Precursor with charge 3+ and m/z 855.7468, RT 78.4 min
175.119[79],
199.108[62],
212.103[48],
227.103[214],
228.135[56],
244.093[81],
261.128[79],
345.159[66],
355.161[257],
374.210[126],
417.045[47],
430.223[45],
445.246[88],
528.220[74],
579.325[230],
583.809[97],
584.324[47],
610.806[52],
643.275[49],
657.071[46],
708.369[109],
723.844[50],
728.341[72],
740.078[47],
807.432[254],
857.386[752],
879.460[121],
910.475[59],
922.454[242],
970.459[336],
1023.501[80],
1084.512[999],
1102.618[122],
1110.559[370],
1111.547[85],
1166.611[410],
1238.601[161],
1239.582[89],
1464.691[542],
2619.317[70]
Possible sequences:
1) C[Carbamidomethyl]RLDSLEINPEQSTDVEYLQR, very high, 99%
Modifications: carbamidomethylation on C1 | Molecular formula: C107H173N31O40S | Calculated monoisotopic mass: 2564.2177 Da | Mass error: +0.3 ppm | Bond coverage: 10 of 20 | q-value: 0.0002 | Order not shown by the fragments: C1-L3, D4-N9, P10-E11, Y18-Q20
Fragment annotation:
mz,ion
175.119,y1
579.325,y4
708.369,y5
807.432,y6
922.454,y7
1023.501,y8
1110.559,y9
1238.601,y10
1464.691,y12
430.223,b3
728.341,b12²⁺
610.806,y10-H2O²⁺
723.844,y12-H2O²⁺
528.220,b4-NH3
857.386,b7-NH3
970.459,b8-NH3
1084.512,b9-NH3
199.108,internal-PE-CO
212.103,internal-NP
227.103,internal-PE
228.135,internal-IN
355.161,internal-PEQ

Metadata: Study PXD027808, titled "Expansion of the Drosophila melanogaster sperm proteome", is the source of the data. The sample material stems from Drosophila melanogaster. Digestion was done with trypsin. Note that the instrument was Q Exactive.